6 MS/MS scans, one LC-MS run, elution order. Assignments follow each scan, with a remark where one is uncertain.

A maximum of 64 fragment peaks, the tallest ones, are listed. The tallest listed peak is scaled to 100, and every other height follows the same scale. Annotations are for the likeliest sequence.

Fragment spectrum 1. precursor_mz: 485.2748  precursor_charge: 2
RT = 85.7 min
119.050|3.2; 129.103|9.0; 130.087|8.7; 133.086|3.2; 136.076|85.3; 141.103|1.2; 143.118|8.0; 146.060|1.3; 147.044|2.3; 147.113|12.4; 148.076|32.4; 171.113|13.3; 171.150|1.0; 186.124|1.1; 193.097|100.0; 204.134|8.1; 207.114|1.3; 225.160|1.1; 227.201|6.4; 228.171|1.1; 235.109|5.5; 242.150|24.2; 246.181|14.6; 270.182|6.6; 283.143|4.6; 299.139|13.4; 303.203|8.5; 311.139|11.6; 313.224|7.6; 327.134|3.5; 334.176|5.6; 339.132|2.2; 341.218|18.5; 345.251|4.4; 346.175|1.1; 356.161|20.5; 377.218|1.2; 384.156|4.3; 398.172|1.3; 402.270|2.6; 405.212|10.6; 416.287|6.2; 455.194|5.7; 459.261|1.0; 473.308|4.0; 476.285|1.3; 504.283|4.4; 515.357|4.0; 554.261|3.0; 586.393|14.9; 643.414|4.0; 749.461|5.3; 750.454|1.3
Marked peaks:
147.113  y1 +K
246.181  y2 +V
345.251  y3 +V
416.287  y4 +A
515.357  y5 +V
586.393  y6 +A
749.461  y7 +Y
384.156  b2 +(+57.02)-YY
455.194  b3 +A
554.261  b4 +V
129.103  y1-18
130.087  y1-17
228.171  y2-18
193.097  a1
356.161  a2
143.118  int(AV-28)
171.113  int(AV)
207.114  int(YA-28)
235.109  int(YA)
242.150  int(AVA)
270.182  int(VAV)
334.176  int(YAV)
341.218  int(AVAV)
405.212  int(YAVA)
136.076  immonium Y
First choice: (+57.02)-YYAVAVVK (prob. 90%)
PTMs: carbamidomethylation on the N-terminus
Monoisotopic mass: 968.5331 Da
Order taken from the database: none

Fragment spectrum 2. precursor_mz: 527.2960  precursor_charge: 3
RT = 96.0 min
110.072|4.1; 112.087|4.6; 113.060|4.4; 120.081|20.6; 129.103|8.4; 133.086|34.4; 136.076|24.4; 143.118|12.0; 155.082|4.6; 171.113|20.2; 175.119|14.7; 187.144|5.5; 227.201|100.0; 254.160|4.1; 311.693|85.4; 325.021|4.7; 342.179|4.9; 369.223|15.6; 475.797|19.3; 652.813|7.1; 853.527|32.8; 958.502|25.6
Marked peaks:
175.119  y1 +R
369.223  y3 +PP
311.693  y5(2+) +PR
958.502  b8
254.160  y2-18
112.087  immonium R-17
120.081  immonium F
First choice: FLSIERPDPRPPR (prob. 80%)

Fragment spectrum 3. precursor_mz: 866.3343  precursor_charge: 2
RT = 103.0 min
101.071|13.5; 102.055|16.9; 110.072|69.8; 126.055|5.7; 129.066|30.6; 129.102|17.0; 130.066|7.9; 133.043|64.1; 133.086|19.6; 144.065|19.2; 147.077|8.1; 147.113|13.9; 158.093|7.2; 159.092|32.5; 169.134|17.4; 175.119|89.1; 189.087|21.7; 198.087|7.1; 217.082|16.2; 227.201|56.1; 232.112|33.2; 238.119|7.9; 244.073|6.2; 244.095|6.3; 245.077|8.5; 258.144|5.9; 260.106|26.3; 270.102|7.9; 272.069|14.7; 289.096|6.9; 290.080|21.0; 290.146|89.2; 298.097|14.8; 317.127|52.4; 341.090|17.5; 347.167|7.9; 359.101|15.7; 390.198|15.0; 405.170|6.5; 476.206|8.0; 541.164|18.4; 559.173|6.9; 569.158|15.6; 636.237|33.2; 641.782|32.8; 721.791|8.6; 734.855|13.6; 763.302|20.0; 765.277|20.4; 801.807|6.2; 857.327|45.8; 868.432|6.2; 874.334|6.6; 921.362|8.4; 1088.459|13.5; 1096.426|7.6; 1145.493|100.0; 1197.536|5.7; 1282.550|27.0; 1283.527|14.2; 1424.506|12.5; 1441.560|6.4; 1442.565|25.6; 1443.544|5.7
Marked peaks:
175.119  y1 +R
290.146  y2 +D
405.170  y3 +D
476.206  y4 +A
636.237  y5 +C(+57.02)
765.277  y6 +E
1088.459  y9 +D(-18.01)LL
1145.493  y10 +G
1282.550  y11 +H
641.782  y11(2+)
1442.565  y12 +C(+57.02)
721.791  y12(2+)
801.807  y13(2+) +C(+57.02)
290.080  b2 +EC(+57.02)
1096.426  b9
158.093  y1-17
272.069  b2-18
569.158  b4-18
1424.506  b12-18
102.055  a1
857.327  precursor-18(2+)
270.102  int(C(+57.02)H-28)
298.097  int(C(+57.02)H)
110.072  immonium H
133.043  immonium C(cam)
First choice: EC(+57.02)C(+57.02)HGD(-18.01)LLEC(+57.02)ADDR (prob. 85%)
PTMs: carbamidomethylation on C2, carbamidomethylation on C3, dehydration on D6 and carbamidomethylation on C10
Monoisotopic mass: 1730.6447 Da
Order taken from the database: D6-L8

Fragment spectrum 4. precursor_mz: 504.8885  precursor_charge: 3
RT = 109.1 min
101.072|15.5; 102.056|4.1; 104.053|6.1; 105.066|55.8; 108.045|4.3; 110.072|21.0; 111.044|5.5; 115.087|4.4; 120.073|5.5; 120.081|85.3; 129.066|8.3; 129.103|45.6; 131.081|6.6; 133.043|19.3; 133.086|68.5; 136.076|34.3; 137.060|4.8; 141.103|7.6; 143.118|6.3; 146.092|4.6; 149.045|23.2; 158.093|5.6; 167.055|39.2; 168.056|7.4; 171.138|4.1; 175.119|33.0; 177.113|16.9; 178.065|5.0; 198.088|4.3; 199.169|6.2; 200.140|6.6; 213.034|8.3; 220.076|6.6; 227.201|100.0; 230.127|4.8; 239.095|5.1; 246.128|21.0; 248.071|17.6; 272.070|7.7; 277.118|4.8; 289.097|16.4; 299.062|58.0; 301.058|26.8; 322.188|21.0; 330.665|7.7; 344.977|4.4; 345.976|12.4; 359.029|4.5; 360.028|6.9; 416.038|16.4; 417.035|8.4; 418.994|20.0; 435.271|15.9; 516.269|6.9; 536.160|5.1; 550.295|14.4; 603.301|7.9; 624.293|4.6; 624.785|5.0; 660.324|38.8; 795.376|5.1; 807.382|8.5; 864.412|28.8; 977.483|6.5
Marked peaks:
175.119  y1 +R
322.188  y2 +F
230.127  y3(2+) +H
516.269  y4 +G
603.301  y5 +S
660.324  y6 +G
330.665  y6(2+)
864.412  y8 +GF
248.071  b2 +SC(+57.02)
536.160  b4 +QC(+57.02)
158.093  y1-17
624.293  y11-18(2+)
624.785  y11-17(2+)
220.076  a2
101.072  immonium Q
110.072  immonium H
120.081  immonium F
133.043  immonium C(cam)
First choice: SC(+57.02)QC(+57.02)LGFGSGHFR (prob. 99%)
PTMs: carbamidomethylation on C2 and carbamidomethylation on C4
Monoisotopic mass: 1511.6398 Da
Order taken from the database: S1-C2, Q3-C4, G6-F7

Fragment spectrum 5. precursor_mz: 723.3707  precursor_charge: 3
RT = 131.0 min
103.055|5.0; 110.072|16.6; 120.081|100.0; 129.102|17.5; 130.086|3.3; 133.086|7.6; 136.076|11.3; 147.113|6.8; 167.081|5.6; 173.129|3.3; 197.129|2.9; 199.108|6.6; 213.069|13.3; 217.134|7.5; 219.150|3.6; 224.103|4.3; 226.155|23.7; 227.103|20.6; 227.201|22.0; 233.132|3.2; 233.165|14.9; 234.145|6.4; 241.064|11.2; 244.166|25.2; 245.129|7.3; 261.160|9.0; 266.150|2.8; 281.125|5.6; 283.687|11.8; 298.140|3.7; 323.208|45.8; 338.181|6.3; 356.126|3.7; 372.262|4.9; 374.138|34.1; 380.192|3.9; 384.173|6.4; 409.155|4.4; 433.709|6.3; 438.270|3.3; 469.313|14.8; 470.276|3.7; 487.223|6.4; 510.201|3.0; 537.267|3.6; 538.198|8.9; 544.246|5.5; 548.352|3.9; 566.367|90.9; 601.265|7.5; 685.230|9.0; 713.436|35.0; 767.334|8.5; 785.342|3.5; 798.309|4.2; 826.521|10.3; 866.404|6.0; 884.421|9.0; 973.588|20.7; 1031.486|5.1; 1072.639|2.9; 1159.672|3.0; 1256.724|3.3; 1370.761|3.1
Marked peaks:
147.113  y1 +K
244.166  y2 +P
372.262  y3 +K
469.313  y4 +P
566.367  y5 +P
283.687  y5(2+)
713.436  y6 +F
826.521  y7 +I
973.588  y8 +F
241.064  b2 +C(+39.99)P
409.155  b4 +AP
538.198  b5 +E
685.230  b6 +M(+15.99)
798.309  b7 +L
129.102  y1-18
130.086  y1-17
226.155  y2-18
213.069  a2
510.201  a5
199.108  int(PE-28)
217.134  int(FP-28)
227.103  int(PE)
233.165  int(FI-28)
245.129  int(FP)
261.160  int(FI)
266.150  int(PAP)
298.140  int(APE)
323.208  int(PPK)
356.126  int(PEM(+15.99)-18)
374.138  int(PEM(+15.99))
470.276  int(FPPK)
487.223  int(PEM(+15.99)L)
544.246  int(PEM(+15.99)LG)
601.265  int(PEM(+15.99)LGG)
120.081  immonium F
First choice: C(+39.99)PAPEM(+15.99)LGGPSVFIFPPKPK (prob. 75%)

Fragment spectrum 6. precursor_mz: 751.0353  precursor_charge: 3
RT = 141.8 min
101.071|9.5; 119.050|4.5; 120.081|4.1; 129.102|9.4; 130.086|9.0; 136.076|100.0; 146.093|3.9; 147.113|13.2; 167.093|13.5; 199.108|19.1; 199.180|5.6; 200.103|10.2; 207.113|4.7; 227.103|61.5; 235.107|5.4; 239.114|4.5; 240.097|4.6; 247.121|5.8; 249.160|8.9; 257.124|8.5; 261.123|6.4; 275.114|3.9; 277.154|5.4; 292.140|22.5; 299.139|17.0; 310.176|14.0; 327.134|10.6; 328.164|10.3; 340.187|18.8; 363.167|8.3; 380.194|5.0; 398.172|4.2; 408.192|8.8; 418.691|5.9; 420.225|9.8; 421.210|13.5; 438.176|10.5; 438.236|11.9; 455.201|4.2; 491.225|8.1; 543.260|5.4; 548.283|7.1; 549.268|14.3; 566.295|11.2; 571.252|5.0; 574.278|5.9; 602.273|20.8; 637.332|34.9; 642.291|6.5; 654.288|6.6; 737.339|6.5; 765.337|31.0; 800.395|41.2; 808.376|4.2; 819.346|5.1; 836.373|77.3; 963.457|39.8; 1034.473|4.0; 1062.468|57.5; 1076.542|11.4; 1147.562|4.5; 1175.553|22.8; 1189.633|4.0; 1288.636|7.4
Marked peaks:
147.113  y1 +K
310.176  y2 +Y
438.236  y3 +Q
566.295  y4 +Q
637.332  y5 +A
800.395  y6 +Y
963.457  y7 +Y
1076.542  y8 +L
1189.633  y9 +L
292.140  b2 +H(+57.02)P
455.201  b3 +Y
602.273  b4 +F
765.337  b5 +Y
836.373  b6 +A
418.691  b6(2+)
1062.468  b8 +PE
1175.553  b9 +L
1288.636  b10 +L
129.102  y1-18
130.086  y1-17
420.225  y3-18
421.210  y3-17
548.283  y4-18
549.268  y4-17
167.093  a1
574.278  a4
737.339  a5
808.376  a6
1034.473  a8
1147.562  a9
199.108  int(PE-28)
200.103  int(AQ)
207.113  int(YA-28)
227.103  int(PE)
235.107  int(YA)
249.160  int(LY-28)
257.124  int(QQ)
261.123  int(PY)
277.154  int(LY)
299.139  int(YY-28)
327.134  int(YY)
328.164  int(AQQ)
340.187  int(PEL)
363.167  int(YAQ)
398.172  int(YYA)
408.192  int(PYF)
491.225  int(YAQQ)
571.252  int(PYFY)
642.291  int(PYFYA)
101.071  immonium Q
120.081  immonium F
136.076  immonium Y
First choice: H(+57.02)PYFYAPELLYYAQQYK (prob. 70%)

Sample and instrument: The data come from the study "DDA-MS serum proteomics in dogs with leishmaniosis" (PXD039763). Source organism: Canis lupus familiaris. Serum from healthy and Leishmania-infected dogs was pooled and processed by enrichment and fractionation to build a DDA spectral library for later SWATH-MS. Recorded for this sample: material: serum; extract: SCX elution 100 mM NH4HCO3. Peptides were produced with trypsin as the protease. The data come from Q Exactive.